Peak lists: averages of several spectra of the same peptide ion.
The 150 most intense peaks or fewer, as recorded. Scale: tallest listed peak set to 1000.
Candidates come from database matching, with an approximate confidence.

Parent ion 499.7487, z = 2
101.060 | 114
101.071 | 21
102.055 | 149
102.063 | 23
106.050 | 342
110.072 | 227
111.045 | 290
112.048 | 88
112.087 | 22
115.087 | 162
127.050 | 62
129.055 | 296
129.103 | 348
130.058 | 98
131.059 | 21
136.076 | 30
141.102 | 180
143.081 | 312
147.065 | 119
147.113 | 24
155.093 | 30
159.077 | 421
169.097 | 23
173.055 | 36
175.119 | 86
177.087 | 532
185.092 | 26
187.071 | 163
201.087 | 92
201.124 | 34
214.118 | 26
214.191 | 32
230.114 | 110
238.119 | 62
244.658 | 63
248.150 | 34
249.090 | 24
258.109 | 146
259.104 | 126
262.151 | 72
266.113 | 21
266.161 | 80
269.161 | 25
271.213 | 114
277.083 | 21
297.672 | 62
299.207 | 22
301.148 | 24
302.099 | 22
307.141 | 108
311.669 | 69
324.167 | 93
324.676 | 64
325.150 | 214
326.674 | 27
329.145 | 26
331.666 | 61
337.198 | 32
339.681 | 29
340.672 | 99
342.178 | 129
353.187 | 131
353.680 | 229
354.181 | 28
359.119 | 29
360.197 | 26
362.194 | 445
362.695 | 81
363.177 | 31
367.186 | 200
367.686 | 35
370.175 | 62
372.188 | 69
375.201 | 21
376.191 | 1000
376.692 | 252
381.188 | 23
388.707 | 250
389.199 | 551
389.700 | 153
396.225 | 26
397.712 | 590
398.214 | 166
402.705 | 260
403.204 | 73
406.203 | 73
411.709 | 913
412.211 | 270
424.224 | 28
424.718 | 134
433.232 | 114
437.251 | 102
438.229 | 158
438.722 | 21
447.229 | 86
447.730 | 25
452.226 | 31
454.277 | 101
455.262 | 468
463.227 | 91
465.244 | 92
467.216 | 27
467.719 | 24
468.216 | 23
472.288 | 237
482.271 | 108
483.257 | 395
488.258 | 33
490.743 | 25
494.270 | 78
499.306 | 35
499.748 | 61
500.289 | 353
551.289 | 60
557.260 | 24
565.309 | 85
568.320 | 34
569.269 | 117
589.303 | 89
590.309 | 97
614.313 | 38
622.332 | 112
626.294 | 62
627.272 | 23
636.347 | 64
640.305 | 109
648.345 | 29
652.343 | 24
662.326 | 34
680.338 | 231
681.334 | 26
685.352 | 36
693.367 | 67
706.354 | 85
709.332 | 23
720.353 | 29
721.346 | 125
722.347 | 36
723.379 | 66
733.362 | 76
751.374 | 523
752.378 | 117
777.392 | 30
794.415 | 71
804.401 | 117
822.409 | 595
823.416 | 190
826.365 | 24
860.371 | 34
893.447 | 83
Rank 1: HKDLGEAAAS
P(correct): 0.99
PTMs: none; Formula: C41H67N13O16; Calculated monoisotopic mass: 997.4829 Da; Intensity explained: 45%; Cleavages seen: 8 of 9; Source protein: Bis(5'-nucleosyl)-tetraphosphatase [symmetrical] (apaH, P05637); Protein positions: 271-280; Residues whose order the peaks leave open: H1-K2
Fragment annotation: Imm-E at 102.06 | y1 at 106.05 | Imm-H at 110.07 | internal AA-CO at 115.09 | internal AA at 143.08 | y2-H2O at 159.08 | y2 at 177.09 | internal GE at 187.07 | internal EA at 201.09 | internal AAA at 214.12 | y3-H2O at 230.11 | b2-H2O at 248.15 | internal GEA at 258.11 | b2 at 266.16 | y4-H2O at 301.15 | internal GEAA at 329.15 | b6-H2O 2+ at 331.67 | b6 2+ at 340.67 | b3-H2O at 363.18 | b7-H2O 2+ at 367.19 | b7-H2O 2+ M+1 at 367.69 | b7 2+ at 376.19 | b7 2+ M+1 at 376.69 | b3 at 381.19 | b8-H2O 2+ at 402.71 | b8-H2O 2+ M+1 at 403.20 | b8 2+ at 411.71 | b8 2+ M+1 at 412.21 | b9 2+ at 447.23 | b9 2+ M+1 at 447.73 | prec-H2O 2+ at 490.74 | b4 at 494.27 | prec 2+ at 499.75 | b5 at 551.29 | a6 at 652.34 | b6-H2O at 662.33 | b6 at 680.34 | b6 M+1 at 681.33 | a7 at 723.38 | b7 at 751.37 | b7 M+1 at 752.38 | a8 at 794.42 | b8-H2O at 804.40 | b8 at 822.41 | b8 M+1 at 823.42 | b9 at 893.45

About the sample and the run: Organism of origin: Escherichia coli. For these spectra the fragmentation method was HCD.